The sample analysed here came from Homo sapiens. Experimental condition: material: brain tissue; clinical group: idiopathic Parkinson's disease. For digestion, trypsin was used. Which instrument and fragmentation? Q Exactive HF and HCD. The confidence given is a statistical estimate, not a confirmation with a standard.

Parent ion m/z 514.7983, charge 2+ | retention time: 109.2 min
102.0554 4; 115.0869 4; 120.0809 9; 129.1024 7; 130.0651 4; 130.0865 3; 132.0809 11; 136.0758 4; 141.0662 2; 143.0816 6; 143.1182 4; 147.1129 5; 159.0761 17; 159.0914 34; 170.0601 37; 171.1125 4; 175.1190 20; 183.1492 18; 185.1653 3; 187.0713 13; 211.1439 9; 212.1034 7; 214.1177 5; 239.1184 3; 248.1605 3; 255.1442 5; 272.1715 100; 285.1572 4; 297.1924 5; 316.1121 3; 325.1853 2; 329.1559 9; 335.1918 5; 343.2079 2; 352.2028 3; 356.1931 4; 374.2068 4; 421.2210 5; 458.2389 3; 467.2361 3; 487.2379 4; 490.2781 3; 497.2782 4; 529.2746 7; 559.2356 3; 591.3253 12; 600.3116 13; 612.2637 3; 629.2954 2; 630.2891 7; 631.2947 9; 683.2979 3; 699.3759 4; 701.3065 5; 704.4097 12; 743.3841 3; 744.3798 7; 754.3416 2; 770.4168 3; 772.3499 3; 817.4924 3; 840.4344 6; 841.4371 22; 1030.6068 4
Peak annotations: imm F (120.0809), y1 (175.1190), b3 (212.1034), a4 (297.1924), b4 (325.1853), y3 (343.2079), y4 (490.2781), y5 (591.3253), y6 (704.4097), y7 (817.4924)
Top hit: GGPILTFPAR 0.85
Modified residues: none
Molecular formula: C48H77N13O12
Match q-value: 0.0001